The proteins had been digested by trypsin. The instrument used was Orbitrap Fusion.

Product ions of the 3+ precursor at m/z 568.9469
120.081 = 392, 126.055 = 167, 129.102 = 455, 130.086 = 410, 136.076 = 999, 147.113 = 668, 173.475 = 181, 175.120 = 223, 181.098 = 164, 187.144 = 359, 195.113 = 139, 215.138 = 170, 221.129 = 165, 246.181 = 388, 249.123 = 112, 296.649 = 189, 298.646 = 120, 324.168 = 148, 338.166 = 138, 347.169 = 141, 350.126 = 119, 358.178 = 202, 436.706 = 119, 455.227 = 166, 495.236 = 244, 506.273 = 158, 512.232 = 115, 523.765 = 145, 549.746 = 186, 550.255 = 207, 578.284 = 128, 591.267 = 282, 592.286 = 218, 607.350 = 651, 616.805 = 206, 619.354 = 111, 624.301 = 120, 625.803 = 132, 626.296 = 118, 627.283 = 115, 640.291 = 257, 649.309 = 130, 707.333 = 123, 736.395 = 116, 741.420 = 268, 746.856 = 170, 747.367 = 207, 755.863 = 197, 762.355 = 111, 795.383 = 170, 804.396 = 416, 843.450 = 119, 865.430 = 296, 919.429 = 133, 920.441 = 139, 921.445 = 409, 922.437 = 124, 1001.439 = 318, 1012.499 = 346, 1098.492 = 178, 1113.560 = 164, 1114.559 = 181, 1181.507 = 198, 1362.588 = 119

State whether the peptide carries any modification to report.
Negative.

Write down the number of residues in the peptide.
Length: 14 residues.

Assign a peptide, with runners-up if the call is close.
PPPYHTFEEPTYVK
P(correct): 0.99

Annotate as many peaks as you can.
ion	m/z
imm F	120.081
y1-H2O	129.102
y1-NH3	130.086
imm Y	136.076
y1	147.113
b2	195.113
internal TF-CO	221.129
y2	246.181
internal TF	249.123
b5++	296.649
b6-H2O++	338.166
b6++	347.169
internal PPY	358.178
b4	455.227
internal PPYH	495.236
b9++	549.746
b5	592.286
y5	607.350
y10-H2O++	616.805
y10++	625.803
y11++	707.333
y6	736.395
y12-H2O++	746.856
y12++	755.863
y13-H2O++	795.383
y13++	804.396
y7	865.430
y8	1012.499
b9	1098.492
y9	1113.560
y9 13C	1114.559

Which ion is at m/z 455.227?
Ion b4 is the peak at m/z 455.227: the first 4 residues (PPPY), charge 1+.

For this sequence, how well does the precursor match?
Theoretical m/z 568.9471; mass error -0.4 ppm.